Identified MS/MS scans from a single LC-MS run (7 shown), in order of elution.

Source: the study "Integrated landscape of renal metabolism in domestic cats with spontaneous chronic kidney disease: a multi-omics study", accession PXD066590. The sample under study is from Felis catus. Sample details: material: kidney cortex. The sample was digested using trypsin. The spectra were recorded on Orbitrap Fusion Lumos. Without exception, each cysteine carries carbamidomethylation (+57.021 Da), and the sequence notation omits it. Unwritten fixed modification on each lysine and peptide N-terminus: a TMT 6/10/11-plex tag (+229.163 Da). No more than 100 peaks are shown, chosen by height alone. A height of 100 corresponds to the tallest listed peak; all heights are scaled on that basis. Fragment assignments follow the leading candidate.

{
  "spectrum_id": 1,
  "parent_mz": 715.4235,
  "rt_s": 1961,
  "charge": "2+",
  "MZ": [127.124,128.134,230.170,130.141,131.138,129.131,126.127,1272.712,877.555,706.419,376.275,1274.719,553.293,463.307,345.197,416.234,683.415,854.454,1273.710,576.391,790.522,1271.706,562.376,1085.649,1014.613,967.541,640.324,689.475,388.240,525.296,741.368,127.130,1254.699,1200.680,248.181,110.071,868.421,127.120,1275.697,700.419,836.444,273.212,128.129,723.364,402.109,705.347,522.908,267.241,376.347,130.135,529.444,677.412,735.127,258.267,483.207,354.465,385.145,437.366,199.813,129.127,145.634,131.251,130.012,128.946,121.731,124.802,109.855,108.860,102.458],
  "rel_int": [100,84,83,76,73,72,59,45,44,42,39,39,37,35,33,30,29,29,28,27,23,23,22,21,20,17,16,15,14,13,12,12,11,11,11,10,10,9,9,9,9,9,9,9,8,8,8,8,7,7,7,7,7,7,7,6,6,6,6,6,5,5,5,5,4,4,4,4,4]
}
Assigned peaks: y(1) +K (376.275) | y(2) +S (463.307) | y(3) +L (576.391) | y(4) +L (689.475) | y(5) +T (790.522) | y(6) +S (877.555) | y(7) +H (1014.613) | y(8) +A (1085.649) | b(1) +D (345.197) | b(2) +A (416.234) | b(3) +H (553.293) | b(4) +S (640.324) | b(5) +T (741.368) | b(6) +L (854.454) | b(7) +L (967.541) | b(5)-H2O (723.364) | b(6)-H2O (836.444) | a(2) (388.240) | a(3) (525.296) | precursor-H2O^2+ (706.419) | immonium H (110.071) | intact tag (230.170) | reporter ion (126.127) | reporter ion (127.120) | reporter ion (127.124) | reporter ion (127.130) | reporter ion (128.129) | reporter ion (128.134) | reporter ion (129.127) | reporter ion (129.131) | reporter ion (130.135) | reporter ion (130.141) | reporter ion (131.138)
What it could be:
- DAHSTLLSK: very high
Precursor neutral mass: 1428.832 Da

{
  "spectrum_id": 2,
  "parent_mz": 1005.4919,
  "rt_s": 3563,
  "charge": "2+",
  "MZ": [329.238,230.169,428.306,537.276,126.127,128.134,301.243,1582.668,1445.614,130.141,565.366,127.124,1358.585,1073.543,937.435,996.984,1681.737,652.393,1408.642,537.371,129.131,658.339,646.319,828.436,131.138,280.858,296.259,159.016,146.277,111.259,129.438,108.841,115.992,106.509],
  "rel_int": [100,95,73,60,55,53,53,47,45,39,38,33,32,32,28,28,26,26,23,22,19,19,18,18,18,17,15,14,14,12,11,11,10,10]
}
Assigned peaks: y(7) (937.435) | y(10) +YEE (1358.585) | y(11) +S (1445.614) | y(12) +H (1582.668) | y(13) +V (1681.737) | b(1) +V (329.238) | b(2) +V (428.306) | b(3) +H (565.366) | b(4) +S (652.393) | b(7) +YEE (1073.543) | b(7)^2+ (537.276) | b(9)^2+ +LE (658.339) | a(1) (301.243) | a(3) (537.371) | precursor-NH3^2+ (996.984) | intact tag (230.169) | reporter ion (126.127) | reporter ion (127.124) | reporter ion (128.134) | reporter ion (129.131) | reporter ion (130.141) | reporter ion (131.138)
What it could be:
- VVHSYEELEENYNR: high
Precursor neutral mass: 2008.969 Da

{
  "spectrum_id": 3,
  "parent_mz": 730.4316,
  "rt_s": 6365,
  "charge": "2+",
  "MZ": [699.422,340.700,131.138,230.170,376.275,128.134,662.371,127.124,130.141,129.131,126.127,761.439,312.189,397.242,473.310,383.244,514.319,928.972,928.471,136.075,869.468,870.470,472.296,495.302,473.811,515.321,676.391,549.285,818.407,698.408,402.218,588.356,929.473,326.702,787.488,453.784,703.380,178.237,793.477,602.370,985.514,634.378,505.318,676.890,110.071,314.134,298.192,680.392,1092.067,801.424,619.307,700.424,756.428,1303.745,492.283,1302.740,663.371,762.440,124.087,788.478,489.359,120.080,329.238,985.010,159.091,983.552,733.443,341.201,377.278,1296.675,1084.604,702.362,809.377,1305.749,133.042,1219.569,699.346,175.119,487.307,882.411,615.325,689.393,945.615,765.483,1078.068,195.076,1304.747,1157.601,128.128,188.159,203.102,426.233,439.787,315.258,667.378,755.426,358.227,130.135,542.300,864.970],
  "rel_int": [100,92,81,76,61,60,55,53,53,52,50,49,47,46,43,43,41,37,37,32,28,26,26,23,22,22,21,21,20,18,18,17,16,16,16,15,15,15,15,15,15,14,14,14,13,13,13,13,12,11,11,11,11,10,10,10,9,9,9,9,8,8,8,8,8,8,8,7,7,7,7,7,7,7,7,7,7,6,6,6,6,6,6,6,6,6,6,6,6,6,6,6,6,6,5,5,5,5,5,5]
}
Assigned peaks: y(1) +K (376.275) | y(2) +E (505.318) | y(3) +P (602.370) | y(4) +P (699.422) | b(2) +GD (402.218) | b(3) +F (549.285) | b(4) +L (662.371) | b(5) +V (761.439) | y(2)-H2O (487.307) | a(4) (634.378) | a(5) (733.443) | immonium F (120.080) | intact tag (230.170) | reporter ion (126.127) | reporter ion (127.124) | reporter ion (128.128) | reporter ion (128.134) | reporter ion (129.131) | reporter ion (130.135) | reporter ion (130.141) | reporter ion (131.138) | y(1) 13C (377.278) | b(4) 13C (663.371) | y(4) 13C (700.424) | b(5) 13C (762.440)
What it could be:
- GDFLVPPEK: very high
Precursor neutral mass: 1458.849 Da

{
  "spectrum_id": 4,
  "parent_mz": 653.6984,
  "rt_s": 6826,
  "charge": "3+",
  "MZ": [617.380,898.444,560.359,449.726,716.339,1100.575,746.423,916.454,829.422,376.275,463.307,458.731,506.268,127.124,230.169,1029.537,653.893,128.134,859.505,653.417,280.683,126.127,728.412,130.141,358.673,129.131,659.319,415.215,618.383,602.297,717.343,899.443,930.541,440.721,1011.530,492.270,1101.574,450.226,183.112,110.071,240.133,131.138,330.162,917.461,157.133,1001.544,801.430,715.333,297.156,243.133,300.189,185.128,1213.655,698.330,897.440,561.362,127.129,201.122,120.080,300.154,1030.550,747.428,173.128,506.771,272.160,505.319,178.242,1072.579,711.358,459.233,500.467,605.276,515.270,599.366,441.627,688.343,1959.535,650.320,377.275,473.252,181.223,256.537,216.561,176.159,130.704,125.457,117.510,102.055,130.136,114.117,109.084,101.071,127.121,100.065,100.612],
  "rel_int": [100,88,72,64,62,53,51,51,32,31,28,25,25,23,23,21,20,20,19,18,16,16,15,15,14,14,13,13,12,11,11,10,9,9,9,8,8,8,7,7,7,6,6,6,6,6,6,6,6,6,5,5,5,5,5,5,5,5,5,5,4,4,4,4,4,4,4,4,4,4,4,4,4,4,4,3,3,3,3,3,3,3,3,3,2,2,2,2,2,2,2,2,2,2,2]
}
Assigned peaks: y(1) +K (376.275) | y(2) +S (463.307) | y(3) +P (560.359) | y(3)^2+ (280.683) | y(4) +G (617.380) | y(5) +E (746.423) | y(6) +I (859.505) | y(7) +A (930.541) | b(3) +DAG (473.252) | b(4) +E (602.297) | b(5) +G (659.319) | b(6) +G (716.339) | b(7) +L (829.422) | b(8) +S (916.454) | b(9) +L (1029.537) | b(10) +A (1100.575) | b(11) +I (1213.655) | y(4)-H2O (599.366) | y(4)-H2O^2+ (300.189) | y(5)-H2O (728.412) | b(6)-H2O (698.330) | b(8)-H2O (898.444) | b(9)-H2O (1011.530) | a(6) (688.343) | a(7) (801.430) | a(9) (1001.544) | a(10) (1072.579) | internal LA-CO (157.133) | internal LS-CO (173.128) | internal LS-H2O (183.112) | internal LA (185.128) | internal LS (201.122) | internal IE (243.133) | internal SLA (272.160) | internal IEG (300.154) | immonium E (102.055) | intact tag (230.169) | reporter ion (126.127) | reporter ion (127.121) | reporter ion (127.124) | reporter ion (127.129) | reporter ion (128.134) | reporter ion (129.131) | reporter ion (130.136) | reporter ion (130.141) | reporter ion (131.138) | y(1) 13C (377.275) | y(3) 13C (561.362) | y(4) 13C (618.383) | b(6) 13C (717.343) | y(5) 13C (747.428) | b(8)-H2O 13C (899.443) | b(8) 13C (917.461) | b(10) 13C (1101.574)
What it could be:
- DAGEGGLSLAIEGPSK: very high
Precursor neutral mass: 1958.073 Da

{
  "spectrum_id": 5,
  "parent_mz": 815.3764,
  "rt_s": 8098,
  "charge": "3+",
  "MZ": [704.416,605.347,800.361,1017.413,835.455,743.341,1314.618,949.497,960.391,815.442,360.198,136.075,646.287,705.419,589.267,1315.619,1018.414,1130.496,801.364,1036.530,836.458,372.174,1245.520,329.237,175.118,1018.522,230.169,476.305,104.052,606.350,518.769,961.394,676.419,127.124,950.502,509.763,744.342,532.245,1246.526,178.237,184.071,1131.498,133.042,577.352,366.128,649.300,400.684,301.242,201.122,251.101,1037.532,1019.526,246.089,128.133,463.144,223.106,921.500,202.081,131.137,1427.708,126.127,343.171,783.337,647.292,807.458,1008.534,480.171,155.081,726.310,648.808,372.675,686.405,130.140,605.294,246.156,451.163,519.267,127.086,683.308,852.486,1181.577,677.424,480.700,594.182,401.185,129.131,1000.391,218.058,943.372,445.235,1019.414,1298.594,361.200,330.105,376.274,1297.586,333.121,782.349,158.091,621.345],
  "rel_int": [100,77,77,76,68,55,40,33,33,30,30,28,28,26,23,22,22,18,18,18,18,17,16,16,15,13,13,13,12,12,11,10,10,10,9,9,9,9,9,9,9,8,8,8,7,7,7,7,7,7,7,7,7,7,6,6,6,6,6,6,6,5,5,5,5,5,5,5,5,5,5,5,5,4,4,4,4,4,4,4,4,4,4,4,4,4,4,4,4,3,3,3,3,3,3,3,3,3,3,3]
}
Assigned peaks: y(1) +R (175.118) | y(2) +A (246.156) | y(3) +N (360.198) | y(5) +GD (532.245) | y(6) +G (589.267) | y(7) +G (646.287) | y(8) +P (743.341) | y(8)^2+ (372.174) | y(9) +G (800.361) | y(9)^2+ (400.684) | y(10) +C (960.391) | y(10)^2+ (480.700) | y(11) +G (1017.413) | y(12) +L (1130.496) | y(13) +D (1245.520) | b(1) +V (329.237) | b(2) +F (476.305) | b(3) +E (605.347) | b(4) +V (704.416) | b(5) +M (835.455) | b(6) +N (949.497) | b(7) +S (1036.530) | b(9) +YD (1314.618) | b(10) +L (1427.708) | y(1)-NH3 (158.091) | y(3)-NH3 (343.171) | y(8)-NH3 (726.310) | y(9)-H2O (782.349) | y(9)-NH3 (783.337) | y(10)-NH3 (943.372) | y(11)-NH3 (1000.391) | b(4)-H2O (686.405) | b(7)-H2O (1018.522) | b(8)-H2O (1181.577) | b(9)-NH3 (1297.586) | a(1) (301.242) | a(3) (577.352) | a(4) (676.419) | a(5) (807.458) | a(6) (921.500) | a(7) (1008.534) | internal GP-CO (127.086) | internal GP (155.081) | internal NS-H2O (184.071) | internal NS (202.081) | internal GC (218.058) | internal SY-CO (223.106) | internal MN (246.089) | internal SY (251.101) | internal MNS (333.121) | internal SYD (366.128) | internal NSYD (480.171) | immonium M (104.052) | immonium C(cam) (133.042) | immonium Y (136.075) | intact tag (230.169) | reporter ion (126.127) | reporter ion (127.124) | reporter ion (128.133) | reporter ion (129.131) | reporter ion (130.140) | reporter ion (131.137) | y(3) 13C (361.200) | y(8)^2+ 13C (372.675) | y(9)^2+ 13C (401.185) | b(3) 13C (606.350) | y(7) 13C (647.292) | a(4) 13C (677.424) | b(4) 13C (705.419) | y(8) 13C (744.342) | y(9) 13C (801.364) | b(5) 13C (836.458) | b(6) 13C (950.502) | y(10) 13C (961.394) | y(11) 13C (1018.414) | y(11) 13C2 (1019.414) | b(7)-H2O 13C (1019.526) | b(7) 13C (1037.532) | y(12) 13C (1131.498) | y(13) 13C (1246.526) | b(9)-NH3 13C (1298.594) | b(9) 13C (1315.619)
What it could be:
- VFEVMNSYDLGCGPGGGDNAR: very high
Precursor neutral mass: 2443.107 Da

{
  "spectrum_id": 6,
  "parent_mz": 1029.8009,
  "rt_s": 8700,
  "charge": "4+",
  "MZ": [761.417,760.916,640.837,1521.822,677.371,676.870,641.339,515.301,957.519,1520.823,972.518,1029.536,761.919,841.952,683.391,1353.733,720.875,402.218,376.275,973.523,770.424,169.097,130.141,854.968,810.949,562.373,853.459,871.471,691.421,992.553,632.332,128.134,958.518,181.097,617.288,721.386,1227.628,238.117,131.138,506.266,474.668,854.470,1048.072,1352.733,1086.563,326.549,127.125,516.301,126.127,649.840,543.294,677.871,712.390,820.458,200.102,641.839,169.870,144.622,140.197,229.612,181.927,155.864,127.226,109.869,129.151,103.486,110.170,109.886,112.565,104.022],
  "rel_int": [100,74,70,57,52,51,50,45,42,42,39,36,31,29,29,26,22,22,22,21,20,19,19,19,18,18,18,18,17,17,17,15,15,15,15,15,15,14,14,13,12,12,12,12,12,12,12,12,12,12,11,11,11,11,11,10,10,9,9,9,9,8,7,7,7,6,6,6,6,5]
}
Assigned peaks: y(1) +K (376.275) | y(3) +SV (562.373) | y(4) +E (691.421) | y(5) +E (820.458) | y(6) +H (957.519) | y(7)^2+ +Q (543.294) | y(10) +PAV (1352.733) | y(10)^2+ (676.870) | y(11)^2+ +A (712.390) | y(12) +P (1520.823) | y(12)^2+ (760.916) | b(2) +GD (402.218) | b(3) +I (515.301) | b(5) +PA (683.391) | b(6) +S (770.424) | b(7) +T (871.471) | b(8) +T (972.518) | b(11) +GPT (1227.628) | b(7)-H2O (853.459) | internal PA (169.097) | internal AQ (200.102) | reporter ion (126.127) | reporter ion (127.125) | reporter ion (128.134) | reporter ion (130.141) | reporter ion (131.138) | b(3) 13C (516.301) | y(10)^2+ 13C (677.371) | y(10)^2+ 13C2 (677.871) | y(12)^2+ 13C (761.417) | y(12)^2+ 13C2 (761.919) | b(7)-H2O 13C (854.470) | y(6) 13C (958.518) | b(8) 13C (973.523) | y(12) 13C (1521.822)
What it could be:
- GDIPASTTGPTAAAQIISAAGDTLSVPAPAVQHEESVK: high
Precursor neutral mass: 4115.174 Da

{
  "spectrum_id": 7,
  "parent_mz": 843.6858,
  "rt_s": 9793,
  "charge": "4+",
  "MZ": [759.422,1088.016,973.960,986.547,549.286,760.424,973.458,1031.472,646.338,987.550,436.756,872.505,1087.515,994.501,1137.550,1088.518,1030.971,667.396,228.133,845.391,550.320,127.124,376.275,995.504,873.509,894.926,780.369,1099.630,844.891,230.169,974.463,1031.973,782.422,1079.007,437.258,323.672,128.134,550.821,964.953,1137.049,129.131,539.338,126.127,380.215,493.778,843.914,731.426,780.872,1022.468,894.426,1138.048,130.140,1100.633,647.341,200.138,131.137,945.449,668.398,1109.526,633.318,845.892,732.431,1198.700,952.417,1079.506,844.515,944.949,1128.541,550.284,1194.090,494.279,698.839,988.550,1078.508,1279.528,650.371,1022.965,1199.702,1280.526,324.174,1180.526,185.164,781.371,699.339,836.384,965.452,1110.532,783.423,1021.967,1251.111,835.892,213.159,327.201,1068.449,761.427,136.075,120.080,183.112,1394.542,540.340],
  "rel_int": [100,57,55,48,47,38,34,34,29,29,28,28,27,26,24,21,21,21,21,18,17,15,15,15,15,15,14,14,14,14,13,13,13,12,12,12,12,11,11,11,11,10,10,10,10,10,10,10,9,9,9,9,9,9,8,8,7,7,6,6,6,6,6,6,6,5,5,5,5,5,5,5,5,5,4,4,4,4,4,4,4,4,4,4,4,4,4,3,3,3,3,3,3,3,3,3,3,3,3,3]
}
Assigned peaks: y(1) +K (376.275) | y(2) +Y (539.338) | y(3) +Q (667.396) | y(4) +D (782.422) | y(6) +PD (994.501) | y(7) +D (1109.526) | y(8)^2+ +R (633.318) | y(9)^2+ +M (698.839) | y(10)^2+ +Y (780.369) | y(12)^2+ +VE (894.426) | y(13)^2+ +T (944.949) | y(14)^2+ +G (973.458) | y(15)^2+ +D (1030.971) | y(16)^2+ +L (1087.515) | y(17)^2+ +V (1137.049) | b(3) +GFD (549.286) | b(4) +P (646.338) | b(5) +L (759.422) | b(6) +L (872.505) | b(7) +N (986.547) | b(8) +L (1099.630) | b(9) +V (1198.700) | y(3)-NH3 (650.371) | y(11)-H2O^2+ (835.892) | y(11)-NH3^2+ (836.384) | y(14)-NH3^2+ (964.953) | y(15)-H2O^2+ (1021.967) | y(15)-NH3^2+ (1022.468) | y(16)-H2O^2+ (1078.508) | y(16)-NH3^2+ (1079.007) | y(17)-NH3^2+ (1128.541) | a(5) (731.426) | a(6) (844.515) | internal LV-CO (185.164) | internal LN-CO (200.138) | internal LV (213.159) | internal LN (228.133) | internal NLV (327.201) | immonium F (120.080) | immonium Y (136.075) | intact tag (230.169) | reporter ion (126.127) | reporter ion (127.124) | reporter ion (128.134) | reporter ion (129.131) | reporter ion (130.140) | reporter ion (131.137) | y(2) 13C (540.340) | b(3) 13C (550.284) | b(4) 13C (647.341) | y(3) 13C (668.398) | y(9)^2+ 13C (699.339) | a(5) 13C (732.431) | b(5) 13C (760.424) | b(5) 13C2 (761.427) | y(10)^2+ 13C (780.872) | y(10)^2+ 13C2 (781.371) | y(4) 13C (783.423) | b(6) 13C (873.509) | y(12)^2+ 13C (894.926) | y(13)^2+ 13C (945.449) | y(14)-NH3^2+ 13C (965.452) | y(14)^2+ 13C (973.960) | y(14)^2+ 13C2 (974.463) | b(7) 13C (987.550) | b(7) 13C2 (988.550) | y(6) 13C (995.504) | y(15)-NH3^2+ 13C (1022.965) | y(15)^2+ 13C (1031.472) | y(15)^2+ 13C2 (1031.973) | y(16)-NH3^2+ 13C (1079.506) | y(16)^2+ 13C (1088.016) | y(16)^2+ 13C2 (1088.518) | b(8) 13C (1100.633) | y(7) 13C (1110.532) | y(17)^2+ 13C (1137.550) | y(17)^2+ 13C2 (1138.048) | b(9) 13C (1199.702)
What it could be:
- GFDPLLNLVLDGTVEYMRDPDDQYK: very high
Precursor neutral mass: 3370.714 Da